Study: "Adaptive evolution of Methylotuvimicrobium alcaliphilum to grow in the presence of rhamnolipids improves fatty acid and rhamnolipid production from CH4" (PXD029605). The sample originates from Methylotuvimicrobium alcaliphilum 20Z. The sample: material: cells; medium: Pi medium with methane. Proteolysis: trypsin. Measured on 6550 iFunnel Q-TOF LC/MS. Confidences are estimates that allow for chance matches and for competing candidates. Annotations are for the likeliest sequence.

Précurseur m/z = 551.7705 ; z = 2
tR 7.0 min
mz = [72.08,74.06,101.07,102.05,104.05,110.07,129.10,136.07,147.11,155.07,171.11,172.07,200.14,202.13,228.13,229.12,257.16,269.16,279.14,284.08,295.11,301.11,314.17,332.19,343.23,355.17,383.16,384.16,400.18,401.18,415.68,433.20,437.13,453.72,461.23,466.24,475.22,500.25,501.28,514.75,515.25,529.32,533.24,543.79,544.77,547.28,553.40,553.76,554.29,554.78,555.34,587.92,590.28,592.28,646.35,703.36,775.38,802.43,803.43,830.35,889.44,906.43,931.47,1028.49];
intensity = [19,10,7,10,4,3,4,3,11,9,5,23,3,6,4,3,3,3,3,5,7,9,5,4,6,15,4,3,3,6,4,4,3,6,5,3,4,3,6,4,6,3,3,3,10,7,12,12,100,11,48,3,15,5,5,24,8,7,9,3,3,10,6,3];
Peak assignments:
147.11	y1 +K
461.23	y4 +DAQ
590.28	y5 +E
703.36	y6 +I
802.43	y7 +V
931.47	y8 +E
466.24	y8 2+
172.07	b2 +GN
301.11	b3 +E
400.18	b4 +V
129.10	y1-H2O
257.16	y2-H2O
1028.49	y9-NH3
514.75	y9-NH3 2+
284.08	b3-NH3
383.16	b4-NH3
72.08	V immonium
101.07	Q immonium
102.05	E immonium
Top hit: GNEVIEDAQK 99%
PTMs: none; Precursor mass error: -3.4 ppm; Matched intensity: 30%; Cleavages seen: 6 of 9; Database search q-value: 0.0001